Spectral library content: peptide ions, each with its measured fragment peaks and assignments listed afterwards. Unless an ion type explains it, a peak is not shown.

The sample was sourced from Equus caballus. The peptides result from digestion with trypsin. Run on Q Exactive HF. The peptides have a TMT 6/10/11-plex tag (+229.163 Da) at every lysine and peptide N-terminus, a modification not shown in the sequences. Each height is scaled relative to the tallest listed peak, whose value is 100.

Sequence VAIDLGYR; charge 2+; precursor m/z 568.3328
112.087	6 Imm-R-NH3
136.076	44 Imm-Y
158.092	16 y1-NH3
171.113	2 internal-LG
175.119	39 y1
193.097	8 internal-GY-CO
221.092	4 internal-GY
229.118	2 internal-ID
230.170	72 tag ion
300.155	6 internal-AID
301.243	18 a1
321.155	14 y2-NH3
329.238	23 b1
338.183	3 y2
372.281	3 a2
378.177	11 y3-NH3
395.203	4 y3
399.223	2 internal-IDLG
400.275	23 b2
485.365	3 a3
491.261	8 y4-NH3
508.287	100 y4
513.359	13 b3
559.330	3 parent-H2O 2+
606.288	3 y5-NH3
623.314	6 y5
628.386	74 b4
736.399	4 y6
741.470	10 b5
798.491	24 b6
807.435	21 y7
How sure: confident, 99%

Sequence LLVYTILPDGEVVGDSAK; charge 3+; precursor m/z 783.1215
136.076	11 Imm-Y
185.092	8 internal-PD-CO
187.071	5 internal-GE
213.087	30 internal-PD
229.118	3 internal-EV
230.170	39 tag ion
270.108	33 internal-PDG
286.140	6 internal-GEV
302.098	8 internal-DGE
315.259	6 a1
343.254	17 b1
376.275	48 y1
399.151	71 internal-PDGE
401.168	3 internal-DGEV
428.343	3 a2
447.312	29 y2
456.338	31 b2
498.219	18 internal-PDGEV
527.412	4 a3
534.345	62 y3
555.406	52 b3
597.288	3 internal-PDGEVV
649.371	26 y4
688.382	6 y5-H2O
690.474	3 a4
706.393	100 y5
718.469	41 b4
787.455	3 y6-H2O
791.522	5 a5
801.507	50 b5-H2O
805.462	54 y6
819.517	85 b5
904.529	13 y7
904.605	8 a6
914.591	37 b6-H2O
932.601	55 b6
1017.689	3 a7
1045.685	57 b7
1090.595	6 y9
1205.620	3 y10
1302.674	15 y11
1443.829	3 b11
How sure: confident, 99%